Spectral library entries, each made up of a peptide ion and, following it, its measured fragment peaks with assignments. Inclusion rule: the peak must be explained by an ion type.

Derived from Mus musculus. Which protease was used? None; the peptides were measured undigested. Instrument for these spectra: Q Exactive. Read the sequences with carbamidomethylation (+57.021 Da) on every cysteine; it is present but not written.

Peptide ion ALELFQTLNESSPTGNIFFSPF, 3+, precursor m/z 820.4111
102.056	37	Imm-E
120.081	213	Imm-F
157.098	40	int. SP-CO
157.133	105	a2
166.087	42	y1
185.092	64	int. SP
185.128	151	b2
199.107	20	int. PT
215.139	23	int. TL
226.082	19	int. NE-H2O
228.134	20	int. LN
243.134	38	int. LE
244.093	26	int. NE
261.160	21	int. LF
263.138	999	y2
276.133	32	int. FQ
314.171	173	b3
350.170	167	y3
364.166	21	int. FFS-H2O
370.171	91	int. PTGN
382.177	21	int. FFS
427.255	88	b4
483.254	77	int. PTGNI
546.329	23	a5
574.324	51	b5
630.320	34	int. PTGNIF
702.384	36	b6
785.414	20	b7-H2O
803.432	31	b7
916.521	35	b8
1126.542	40	y10
1159.599	34	b10
Posterior probability: 99%